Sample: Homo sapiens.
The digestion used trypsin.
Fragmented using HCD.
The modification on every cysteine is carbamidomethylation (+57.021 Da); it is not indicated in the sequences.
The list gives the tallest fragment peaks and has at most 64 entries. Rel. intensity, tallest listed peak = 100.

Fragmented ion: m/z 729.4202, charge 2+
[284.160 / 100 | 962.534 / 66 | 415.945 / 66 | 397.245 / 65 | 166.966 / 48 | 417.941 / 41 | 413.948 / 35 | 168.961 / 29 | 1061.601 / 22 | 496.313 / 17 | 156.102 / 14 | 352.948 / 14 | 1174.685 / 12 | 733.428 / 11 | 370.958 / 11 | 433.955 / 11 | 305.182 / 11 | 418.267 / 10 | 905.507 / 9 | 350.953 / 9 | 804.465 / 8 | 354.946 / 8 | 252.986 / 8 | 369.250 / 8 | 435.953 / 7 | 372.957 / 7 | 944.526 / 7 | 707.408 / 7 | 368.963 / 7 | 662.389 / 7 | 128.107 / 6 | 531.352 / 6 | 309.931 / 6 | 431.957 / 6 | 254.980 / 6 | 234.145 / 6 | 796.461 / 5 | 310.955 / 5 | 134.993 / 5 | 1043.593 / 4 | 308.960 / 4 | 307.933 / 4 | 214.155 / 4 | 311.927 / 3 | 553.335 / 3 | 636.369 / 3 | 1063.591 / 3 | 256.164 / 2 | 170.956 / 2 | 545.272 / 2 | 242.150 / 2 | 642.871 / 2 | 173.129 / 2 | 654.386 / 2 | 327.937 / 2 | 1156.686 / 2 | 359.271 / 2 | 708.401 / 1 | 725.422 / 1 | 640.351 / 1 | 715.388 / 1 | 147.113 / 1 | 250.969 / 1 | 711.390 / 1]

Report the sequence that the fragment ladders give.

At charge 2+, a precursor m/z of 729.4202 gives a neutral mass of 1456.826 Da.

y ladder as read from the C-terminus, with water plus a proton (19.018) as the base:
y1 147.113: +128.095 = K
y2 234.145: +87.032 = S
y3 305.182: +71.037 = A
y4 418.267: +113.085 = L/I
y5 531.352: +113.085 = L/I
y6 662.389: +131.037 = M
y7 733.428: +71.039 = A
y8 804.465: +71.037 = A
y9 905.507: +101.042 = T
y10 962.534: +57.027 = G
y11 1061.601: +99.067 = V
y12 1174.685: +113.084 = L/I
MH+ minus the last y ion: 283.15 = a gap that could be P + W

b ions: N-terminus first, starting mass one proton (1.007):
b1 156.102: +155.095 = L/I with the terminal +42.01
b2 284.160: +128.058 = Q
b3 397.245: +113.085 = L/I
b4 496.313: +99.068 = V
b5 553.335: +57.022 = G
b6 654.386: +101.051 = T
b7 725.422: +71.036 = A
b8 796.461: +71.039 = A

Spectrum assigned to (ac)-LQLVGTAAMLLASK (calc. 1456.832 Da). These steps cannot tell L from I.

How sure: very high
Peak annotations: {"147.113": "y1", "234.145": "y2", "305.182": "y3", "418.267": "y4", "531.352": "y5", "662.389": "y6", "733.428": "y7", "804.465": "y8", "905.507": "y9", "962.534": "y10", "1061.601": "y11", "1174.685": "y12", "156.102": "b1", "284.160": "b2", "397.245": "b3", "496.313": "b4", "553.335": "b5", "654.386": "b6", "725.422": "b7", "796.461": "b8", "944.526": "y10-H2O", "1043.593": "y11-H2O", "1156.686": "y12-H2O", "642.871": "y13-H2O++", "636.369": "b6-H2O", "707.408": "b7-H2O", "128.107": "a1", "256.164": "a2", "369.250": "a3", "214.155": "internal QL-CO", "242.150": "internal QL"}